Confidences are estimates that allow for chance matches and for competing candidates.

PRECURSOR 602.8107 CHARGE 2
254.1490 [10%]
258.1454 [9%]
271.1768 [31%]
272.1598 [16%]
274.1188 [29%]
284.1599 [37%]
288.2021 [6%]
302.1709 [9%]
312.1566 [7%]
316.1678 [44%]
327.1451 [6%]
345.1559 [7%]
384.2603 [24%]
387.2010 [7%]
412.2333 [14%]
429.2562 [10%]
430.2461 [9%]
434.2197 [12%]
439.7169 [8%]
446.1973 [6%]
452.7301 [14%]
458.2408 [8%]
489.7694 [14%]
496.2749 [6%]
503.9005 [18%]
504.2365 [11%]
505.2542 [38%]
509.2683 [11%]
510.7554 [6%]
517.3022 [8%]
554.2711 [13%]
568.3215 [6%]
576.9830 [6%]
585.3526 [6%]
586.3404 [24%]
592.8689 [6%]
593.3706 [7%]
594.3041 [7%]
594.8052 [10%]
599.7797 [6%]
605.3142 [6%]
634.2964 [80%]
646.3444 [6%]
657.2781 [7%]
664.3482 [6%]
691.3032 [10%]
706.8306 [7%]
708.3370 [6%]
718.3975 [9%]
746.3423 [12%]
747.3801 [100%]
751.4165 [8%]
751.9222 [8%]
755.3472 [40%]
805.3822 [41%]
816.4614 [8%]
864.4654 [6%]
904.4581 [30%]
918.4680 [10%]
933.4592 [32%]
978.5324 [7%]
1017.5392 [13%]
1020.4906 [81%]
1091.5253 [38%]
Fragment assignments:
254.1490  b3-H2O
272.1598  b3
327.1451  internal ASW-H2O
345.1559  internal ASW
387.2010  internal SWL
430.2461  a4
434.2197  y3
458.2408  b4
505.2542  y4
634.2964  y5
747.3801  y6
933.4592  y7
1020.4906  y8
1091.5253  y9
Top candidate: IASWLEAMQR (confident, 99%)
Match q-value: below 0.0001
Measured neutral mass: 1203.607 Da
Residues the ladder does not order: M8-R10

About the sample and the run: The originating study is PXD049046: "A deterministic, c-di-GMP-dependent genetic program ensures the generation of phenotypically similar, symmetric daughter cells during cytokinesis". The sample was obtained from Myxococcus xanthus. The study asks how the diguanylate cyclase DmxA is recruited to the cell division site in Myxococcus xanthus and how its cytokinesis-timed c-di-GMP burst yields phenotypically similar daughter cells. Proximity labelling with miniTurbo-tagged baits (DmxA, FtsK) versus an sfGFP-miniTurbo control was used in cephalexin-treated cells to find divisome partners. Digestion protease: trypsin. The mass spectrometer used was Orbitrap Exploris 480, with HCD as the fragmentation method.